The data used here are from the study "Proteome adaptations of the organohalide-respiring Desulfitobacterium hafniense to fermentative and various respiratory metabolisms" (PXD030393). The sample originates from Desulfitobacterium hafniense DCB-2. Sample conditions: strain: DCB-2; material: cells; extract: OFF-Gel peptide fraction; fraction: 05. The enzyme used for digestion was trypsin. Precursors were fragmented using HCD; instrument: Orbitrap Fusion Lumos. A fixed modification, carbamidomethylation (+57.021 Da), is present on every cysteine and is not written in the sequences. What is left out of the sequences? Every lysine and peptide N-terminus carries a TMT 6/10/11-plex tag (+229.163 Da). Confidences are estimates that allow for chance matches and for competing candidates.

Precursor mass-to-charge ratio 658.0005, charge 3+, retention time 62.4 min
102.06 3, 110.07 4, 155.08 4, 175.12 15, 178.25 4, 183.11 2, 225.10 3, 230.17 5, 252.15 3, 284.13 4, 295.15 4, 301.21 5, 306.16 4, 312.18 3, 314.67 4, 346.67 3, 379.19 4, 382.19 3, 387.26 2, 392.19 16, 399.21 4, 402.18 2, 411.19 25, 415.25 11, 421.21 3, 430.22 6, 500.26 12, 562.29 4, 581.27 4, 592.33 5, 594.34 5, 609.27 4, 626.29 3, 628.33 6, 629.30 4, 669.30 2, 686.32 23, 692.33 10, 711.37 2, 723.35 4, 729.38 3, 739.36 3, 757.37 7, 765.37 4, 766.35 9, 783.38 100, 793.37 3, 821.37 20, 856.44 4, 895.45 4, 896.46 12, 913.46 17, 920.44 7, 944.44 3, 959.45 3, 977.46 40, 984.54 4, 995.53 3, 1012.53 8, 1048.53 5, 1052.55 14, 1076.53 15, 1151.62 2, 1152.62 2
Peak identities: [(175.12, "y(1) +R"), (312.18, "y(2) +H"), (399.21, "y(3) +S"), (500.26, "y(4) +T"), (629.30, "y(5) +E"), (686.32, "y(6) +G"), (783.38, "y(7) +P"), (392.19, "y(7)(2+)"), (896.46, "y(8) +I"), (995.53, "y(9) +V"), (1052.55, "y(10) +G"), (1151.62, "y(11) +V"), (301.21, "b(1) +A"), (415.25, "b(2) +N"), (692.33, "b(4) +M[Dioxidation]N"), (821.37, "b(5) +E"), (920.44, "b(6) +V"), (977.46, "b(7) +G"), (1076.53, "b(8) +V"), (295.15, "y(2)-NH3"), (382.19, "y(3)-NH3"), (669.30, "y(6)-NH3"), (765.37, "y(7)-H2O"), (766.35, "y(7)-NH3"), (959.45, "b(7)-H2O"), (387.26, "a(2)"), (793.37, "a(5)"), (1048.53, "a(8)"), (155.08, "internal PG"), (225.10, "internal SH"), (284.13, "internal PGE"), (609.27, "internal PGETSH"), (102.06, "imm E"), (110.07, "imm H"), (230.17, "whole tag"), (1152.62, "y(11) M+1")]
Proposed sequence: ANM[Dioxidation]NEVGVIPGETSHR
Est. probability: 90%
Alternative assignments: none
Theoretical neutral mass: 1970.9683 Da | Matched intensity: 72% | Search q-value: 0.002 | Protein match: Iron-sulfur cluster carrier protein (Dhaf_3049, B8G011) | Residues: 90-105 | Protein's organism: Desulfitobacterium hafniense | Measured neutral mass: 1970.980 Da | Residues whose order the peaks leave open: M3-N4